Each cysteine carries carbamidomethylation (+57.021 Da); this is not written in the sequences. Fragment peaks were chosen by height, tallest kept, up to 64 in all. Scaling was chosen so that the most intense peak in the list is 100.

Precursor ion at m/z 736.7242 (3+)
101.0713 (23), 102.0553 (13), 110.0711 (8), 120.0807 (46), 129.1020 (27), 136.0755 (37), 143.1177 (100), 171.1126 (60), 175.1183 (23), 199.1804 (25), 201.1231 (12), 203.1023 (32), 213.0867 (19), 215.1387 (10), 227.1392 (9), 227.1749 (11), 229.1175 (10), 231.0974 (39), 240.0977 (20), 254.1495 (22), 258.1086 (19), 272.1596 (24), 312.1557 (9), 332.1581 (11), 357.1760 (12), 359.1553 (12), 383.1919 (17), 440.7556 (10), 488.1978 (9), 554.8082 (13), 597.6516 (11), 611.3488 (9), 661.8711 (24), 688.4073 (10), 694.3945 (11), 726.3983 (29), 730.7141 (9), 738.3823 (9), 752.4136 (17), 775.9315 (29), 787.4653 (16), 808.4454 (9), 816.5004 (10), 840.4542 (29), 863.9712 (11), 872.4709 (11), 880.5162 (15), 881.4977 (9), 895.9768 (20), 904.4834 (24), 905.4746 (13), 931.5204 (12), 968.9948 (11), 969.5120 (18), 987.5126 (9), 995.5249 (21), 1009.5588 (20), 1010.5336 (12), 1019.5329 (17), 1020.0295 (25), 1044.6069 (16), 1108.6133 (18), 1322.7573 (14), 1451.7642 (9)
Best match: GLTEQEVETILDKAM(ox)VLFR - 99%
Chemical formula: C97H162N24O32S
Theoretical neutral mass: 2207.1508 Da
Precursor error: +0.0 ppm
Intensity explained: 78%
Bonds covered: 13 of 18
From protein: Cullin-3 (CUL3, Q13618)
Measured neutral mass: 2207.151 Da
Annotated peaks: 175.1183 y1, 752.4136 y6, 880.5162 y7, 440.7556 y7 2+, 995.5249 y8, 1108.6133 y9, 554.8082 y9 2+, 611.3488 y10 2+, 1322.7573 y11, 661.8711 y11 2+, 1451.7642 y12, 726.3983 y12 2+, 775.9315 y13 2+, 840.4542 y14 2+, 904.4834 y15 2+, 968.9948 y16 2+, 1019.5329 y17 2+, 171.1126 b2, 272.1596 b3, 688.4073 y6-CH4SO, 816.5004 y7-CH4SO, 694.3945 y12-CH4SO 2+, 895.9768 y15-NH3 2+, 1010.5336 y17-H2O 2+, 254.1495 b3-H2O, 383.1919 b4-H2O, 143.1177 a2, 730.7141 prec-H2O 3+, 199.1804 int. IL-CO, 201.1231 int. EV-CO, 203.1023 int. TE-CO, 213.0867 int. TE-H2O, 215.1387 int. LT, 227.1749 int. IL, 229.1175 int. EV, 231.0974 int. TE, 240.0977 int. EQ-H2O, 258.1086 int. EQ, 357.1760 int. QEV, 359.1553 int. TEQ, 488.1978 int. TEQE, 101.0713 imm Q, 102.0553 imm E, 120.0807 imm F, 1020.0295 y17 2+ isotope

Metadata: Origin (species): Homo sapiens. Conditions of this sample: strain: primary erythroid progenitor (CFU-E) cells; material: whole cell lysate; clinical group: healthy donor; treatment: unstimulated, growth factor deprived; method: label-free LC-MS/MS, Q Exactive. Proteins were cut into peptides with trypsin. Frag. method: HCD.